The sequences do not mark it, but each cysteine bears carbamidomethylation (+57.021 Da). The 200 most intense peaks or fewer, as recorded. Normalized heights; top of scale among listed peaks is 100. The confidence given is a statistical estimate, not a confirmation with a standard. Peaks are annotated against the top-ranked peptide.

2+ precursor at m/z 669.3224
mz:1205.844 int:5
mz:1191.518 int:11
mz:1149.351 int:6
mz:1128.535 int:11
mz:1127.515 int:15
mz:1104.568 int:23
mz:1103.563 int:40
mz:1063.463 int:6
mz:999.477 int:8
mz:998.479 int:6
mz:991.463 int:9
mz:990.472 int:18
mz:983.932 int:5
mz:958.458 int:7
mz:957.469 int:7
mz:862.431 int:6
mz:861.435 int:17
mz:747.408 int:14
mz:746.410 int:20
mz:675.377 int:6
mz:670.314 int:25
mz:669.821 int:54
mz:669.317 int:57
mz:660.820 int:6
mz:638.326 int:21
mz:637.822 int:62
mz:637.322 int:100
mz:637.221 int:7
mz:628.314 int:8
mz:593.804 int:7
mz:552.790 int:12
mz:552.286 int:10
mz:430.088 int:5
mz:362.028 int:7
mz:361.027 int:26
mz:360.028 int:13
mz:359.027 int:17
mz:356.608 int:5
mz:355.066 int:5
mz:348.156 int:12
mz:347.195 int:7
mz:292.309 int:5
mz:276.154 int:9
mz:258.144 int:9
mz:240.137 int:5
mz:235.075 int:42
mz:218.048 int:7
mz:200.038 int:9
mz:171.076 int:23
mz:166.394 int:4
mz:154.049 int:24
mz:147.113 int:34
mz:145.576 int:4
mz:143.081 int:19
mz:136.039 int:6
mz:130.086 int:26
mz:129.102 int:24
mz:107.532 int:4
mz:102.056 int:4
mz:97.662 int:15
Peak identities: 147.11 (y1 +K); 276.15 (y2 +E); 347.20 (y3 +A); 675.38 (y6 +RTA); 746.41 (y7 +A); 861.44 (y8 +D); 990.47 (y9 +E); 1103.56 (y10 +L); 552.29 (y10(2+)); 235.08 (b2 +SM(ox)); 348.16 (b3 +L); 1191.52 (b11); 129.10 (y1-H2O); 130.09 (y1-NH3); 258.14 (y2-H2O); 171.08 (b2-CH4SO); 998.48 (b10-CH4SO); 637.32 (prec-CH4SO(2+)); 660.82 (prec-NH3(2+)); 669.32 (prec(2+)); 102.06 (E immonium); 552.79 (y10(2+) M+1); 637.82 (prec-CH4SO(2+) M+1); 638.33 (prec-CH4SO(2+) M+2); 669.82 (prec(2+) M+1); 747.41 (y7 M+1); 862.43 (y8 M+1); 999.48 (b10-CH4SO M+1); 1104.57 (y10 M+1)
Likeliest peptide: SM(ox)LEDARTAAEK [99%]
Mods: oxidation on M2
Bonds covered: 8 of 11
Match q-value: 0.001
Observed mass: 1336.630 Da
Residues the ladder does not order: S1-M2, R7-A9

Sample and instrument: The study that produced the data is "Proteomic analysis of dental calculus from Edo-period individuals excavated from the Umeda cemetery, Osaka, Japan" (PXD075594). Sample details: organism: Homo sapiens; material: dental calculus (archaeological). Digestion protease: trypsin. Precursors were fragmented using HCD; instrument: Q Exactive Plus.